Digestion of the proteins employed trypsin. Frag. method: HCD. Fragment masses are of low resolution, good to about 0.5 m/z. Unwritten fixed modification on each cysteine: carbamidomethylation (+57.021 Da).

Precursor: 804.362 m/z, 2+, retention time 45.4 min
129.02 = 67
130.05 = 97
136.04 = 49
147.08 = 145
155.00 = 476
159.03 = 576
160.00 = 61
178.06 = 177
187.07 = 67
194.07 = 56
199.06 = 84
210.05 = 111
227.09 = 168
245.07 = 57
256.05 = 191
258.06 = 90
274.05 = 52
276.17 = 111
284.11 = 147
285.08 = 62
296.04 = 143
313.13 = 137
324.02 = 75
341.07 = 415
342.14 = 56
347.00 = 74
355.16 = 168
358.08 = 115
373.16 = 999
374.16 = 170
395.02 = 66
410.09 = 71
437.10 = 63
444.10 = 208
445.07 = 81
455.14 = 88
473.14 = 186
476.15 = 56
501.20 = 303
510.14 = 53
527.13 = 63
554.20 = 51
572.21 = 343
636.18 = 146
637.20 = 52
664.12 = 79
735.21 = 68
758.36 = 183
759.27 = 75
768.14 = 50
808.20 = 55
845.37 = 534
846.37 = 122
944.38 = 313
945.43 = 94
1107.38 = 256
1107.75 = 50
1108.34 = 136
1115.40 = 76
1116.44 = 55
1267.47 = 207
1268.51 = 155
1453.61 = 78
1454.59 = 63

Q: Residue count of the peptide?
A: It has 15 residues.

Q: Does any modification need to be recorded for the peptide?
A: No.

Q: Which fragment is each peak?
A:
- 147.08: y_1
- 276.17: y_2
- 373.16: y_3
- 444.10: y_4
- 501.20: y_5
- 572.21: y_6
- 758.36: y_8
- 845.37: y_9
- 944.38: y_10
- 1267.47: y_12
- 1453.61: y_13
- 155.00: b_2
- 341.07: b_3
- 664.12: b_5
- 129.02: y_1-H2O
- 130.05: y_1-NH3
- 258.06: y_2-H2O
- 355.16: y_3-H2O
- 324.02: b_3-NH3
- 313.13: a_3
- 473.14: a_4
- 636.18: a_5
- 735.21: a_6
- 1107.38: b_10 or y_11
- 136.04: imm Y
- 159.03: imm W
- 374.16: y_3 isotope
- 445.07: y_4 isotope
- 759.27: y_8 isotope
- 846.37: y_9 isotope
- 945.43: y_10 isotope
- 1268.51: y_12 isotope
- 1454.59: y_13 isotope

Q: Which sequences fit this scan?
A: {"GPWCYVSGEAGAPEK": "high, 99%"}